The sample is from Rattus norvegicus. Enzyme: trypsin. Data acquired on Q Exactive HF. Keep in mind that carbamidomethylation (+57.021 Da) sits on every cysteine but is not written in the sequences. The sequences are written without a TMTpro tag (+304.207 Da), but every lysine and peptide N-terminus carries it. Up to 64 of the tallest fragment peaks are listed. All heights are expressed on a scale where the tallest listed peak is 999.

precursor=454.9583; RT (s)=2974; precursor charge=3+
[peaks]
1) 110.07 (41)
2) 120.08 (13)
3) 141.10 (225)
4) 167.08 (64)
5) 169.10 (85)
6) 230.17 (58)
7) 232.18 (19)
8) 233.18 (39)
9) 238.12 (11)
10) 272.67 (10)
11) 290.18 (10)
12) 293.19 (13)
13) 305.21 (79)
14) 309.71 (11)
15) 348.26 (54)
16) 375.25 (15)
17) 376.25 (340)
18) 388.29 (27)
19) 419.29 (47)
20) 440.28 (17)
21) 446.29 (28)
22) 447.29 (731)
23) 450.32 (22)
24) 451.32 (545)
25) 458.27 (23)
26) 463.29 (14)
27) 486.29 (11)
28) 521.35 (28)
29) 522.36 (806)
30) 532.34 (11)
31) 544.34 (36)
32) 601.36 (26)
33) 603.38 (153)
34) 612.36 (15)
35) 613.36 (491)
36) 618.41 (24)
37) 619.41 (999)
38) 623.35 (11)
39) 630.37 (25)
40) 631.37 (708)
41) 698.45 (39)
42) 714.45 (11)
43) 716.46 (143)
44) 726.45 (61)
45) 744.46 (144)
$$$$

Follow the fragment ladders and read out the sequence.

Neutral mass 1361.853 Da (precursor m/z 454.9583, 3+).

Beginning at water plus a proton (19.018), read the y ions from the C-terminus:
y1 451.32: +432.30 = K(+304.21)
y2 522.36: +71.04 = A
y3 619.41: +97.05 = P
Gap from the last y ion to MH+: 743.45 = a gap that this step does not resolve

The b ions, taken from the N-terminus, build up from a proton (1.007):
b1 376.25: +375.24 = A with the terminal +304.21
b2 447.29: +71.04 = A
b3 544.34: +97.05 = P
b4 631.37: +87.03 = S
b5 744.46: +113.09 = L/I
Difference between MH+ less water and the last b ion: 600.39 = a gap that this step does not resolve

So the match is AAPSLPAK, and its mass works out to 1361.853 Da. The mass differences alone cannot distinguish L from I.

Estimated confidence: secure, 99%
Marked peaks: 451.32 (y1), 522.36 (y2), 619.41 (y3), 376.25 (b1), 447.29 (b2), 544.34 (b3), 631.37 (b4), 744.46 (b5), 613.36 (b4-H2O), 726.45 (b5-H2O), 348.26 (a1), 419.29 (a2), 603.38 (a4), 716.46 (a5), 141.10 (int. AP-CO), 169.10 (int. AP), 305.21 (whole tag)